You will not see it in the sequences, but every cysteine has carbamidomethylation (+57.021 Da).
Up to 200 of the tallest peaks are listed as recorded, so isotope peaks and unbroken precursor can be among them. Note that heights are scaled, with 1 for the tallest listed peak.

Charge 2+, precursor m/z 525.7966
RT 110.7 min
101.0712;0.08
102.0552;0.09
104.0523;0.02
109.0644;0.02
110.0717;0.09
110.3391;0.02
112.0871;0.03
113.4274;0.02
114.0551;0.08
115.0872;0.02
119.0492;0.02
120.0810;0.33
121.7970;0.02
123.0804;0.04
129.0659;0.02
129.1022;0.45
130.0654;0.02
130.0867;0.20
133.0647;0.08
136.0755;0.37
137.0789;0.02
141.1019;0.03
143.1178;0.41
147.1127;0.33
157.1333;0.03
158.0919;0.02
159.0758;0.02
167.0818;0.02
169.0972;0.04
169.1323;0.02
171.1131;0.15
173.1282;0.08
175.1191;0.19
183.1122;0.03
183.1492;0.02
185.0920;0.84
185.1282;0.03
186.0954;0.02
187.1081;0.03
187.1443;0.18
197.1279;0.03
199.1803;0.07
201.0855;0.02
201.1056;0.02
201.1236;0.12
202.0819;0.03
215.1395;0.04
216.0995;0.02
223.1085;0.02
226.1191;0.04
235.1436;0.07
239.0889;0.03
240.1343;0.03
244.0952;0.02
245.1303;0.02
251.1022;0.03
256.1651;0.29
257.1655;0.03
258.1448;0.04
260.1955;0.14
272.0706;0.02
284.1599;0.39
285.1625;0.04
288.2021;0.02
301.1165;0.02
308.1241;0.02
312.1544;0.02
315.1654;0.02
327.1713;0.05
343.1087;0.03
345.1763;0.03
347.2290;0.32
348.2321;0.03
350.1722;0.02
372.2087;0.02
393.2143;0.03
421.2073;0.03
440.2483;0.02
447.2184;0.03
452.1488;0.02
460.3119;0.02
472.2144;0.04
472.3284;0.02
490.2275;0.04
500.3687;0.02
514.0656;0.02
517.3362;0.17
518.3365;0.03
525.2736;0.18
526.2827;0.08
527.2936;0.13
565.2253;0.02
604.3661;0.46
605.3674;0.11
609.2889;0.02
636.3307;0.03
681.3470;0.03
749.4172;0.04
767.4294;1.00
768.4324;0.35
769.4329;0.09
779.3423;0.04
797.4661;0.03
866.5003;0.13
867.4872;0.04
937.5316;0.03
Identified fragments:
- y1+ +K, 147.1127
- y2+ +L, 260.1955
- y3+ +S, 347.2290
- y4+ +I, 460.3119
- y5+ +G, 517.3362
- y6+ +S, 604.3661
- y7+ +Y, 767.4294
- y8+ +V, 866.5003
- y9+ +A, 937.5316
- b1+ +(ac)-A, 114.0551
- b2+ +A, 185.0920
- b3+ +V, 284.1599
- b4+ +Y, 447.2184
- y1-H2O+, 129.1022
- y1-NH3+, 130.0867
- y7-H2O+, 749.4172
- b2-H2O+, 167.0818
- a3+, 256.1651
- internal-AV-CO, 143.1178
- internal-AV, 171.1131
- internal-IS-CO, 173.1282
- internal-IS-H2O, 183.1122
- internal-IS, 201.1236
- internal-YS-CO, 223.1085
- internal-SGI-H2O, 240.1343
- internal-YS, 251.1022
- internal-SGI, 258.1448
- internal-YSG, 308.1241
- internal-SGIS, 345.1763
- internal-VYS, 350.1722
- internal-AVYS, 421.2073
- imm. Y, 136.0755
- imm. Y isotope, 137.0789
- b2+ isotope, 186.0954
- a3+ isotope, 257.1655
- b3+ isotope, 285.1625
- y3+ isotope, 348.2321
- y5+ isotope, 518.3365
- y6+ isotope, 605.3674
- y7+ isotope, 768.4324
- y7+ 2nd isotope, 769.4329
Call: (ac)-AAVYSGISLK
Probability: 99%
Mods: acetylation on the N-terminus
Monoisotopic mass: 1049.5757 Da
Error: +2.8 ppm
Cleavages seen: 9 of 9
From protein: Unhealthy ribosome biogenesis protein 2 homolog (URB2, Q14146)
Position in protein: 2-11
Protein's organism: Homo sapiens
Precursor neutral mass: 1049.579 Da

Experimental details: Taxonomy: Homo sapiens. The sample: strain: primary erythroid progenitor (CFU-E) cells; material: whole cell lysate; clinical group: healthy donor; treatment: unstimulated, growth factor deprived; method: label-free LC-MS/MS, Q Exactive. For digestion, trypsin was used. Tandem mass spectra were obtained by HCD.